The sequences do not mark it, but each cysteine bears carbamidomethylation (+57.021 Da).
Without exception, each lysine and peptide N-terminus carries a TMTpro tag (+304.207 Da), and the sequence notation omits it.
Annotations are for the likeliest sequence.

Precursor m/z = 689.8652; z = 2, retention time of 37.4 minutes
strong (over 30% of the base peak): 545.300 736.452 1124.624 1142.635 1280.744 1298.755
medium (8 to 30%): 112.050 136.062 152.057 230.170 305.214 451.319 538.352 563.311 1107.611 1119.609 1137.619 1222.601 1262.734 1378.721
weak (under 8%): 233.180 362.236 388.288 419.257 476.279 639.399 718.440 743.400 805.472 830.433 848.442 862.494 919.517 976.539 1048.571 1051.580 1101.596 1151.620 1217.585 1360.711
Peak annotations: 305.214: tag ion | 362.236: b1 | 419.257: b2 | 451.319: y1 | 476.279: b3 | 538.352: y2 | 545.300: b4-H3PO4 | 639.399: y3 | 718.440: y4-H2O | 736.452: y4 | 743.400: b6-H3PO4 | 805.472: y5-H3PO4 | 830.433: b7-H3PO4 | 862.494: y6-H3PO4 | 919.517: y7-H3PO4 | 1378.721: p
Plausible peptides:
* GGGS[Phospho]PTSK: 99%
Modifications: phosphorylation on S4
Precursor error: +0.6 ppm
Explained intensity: 26%
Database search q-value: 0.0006
Protein: Serine/threonine-protein kinase BRSK1 (Brsk1, B2DD29)
Measured neutral mass: 1377.716 Da
Stretches of unproven order: none

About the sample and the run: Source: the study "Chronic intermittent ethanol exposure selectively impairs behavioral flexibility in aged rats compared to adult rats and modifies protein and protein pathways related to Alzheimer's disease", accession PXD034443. In terms of species, the sample is from Rattus norvegicus. Experimental condition: material: hippocampus; time: young adult (8 weeks old at start); extract: phosphopeptide enrichment; tmt mix: ethanol gavage and water gavage rats; fraction: 10. Digest: trypsin. Spectrometer: Q Exactive HF.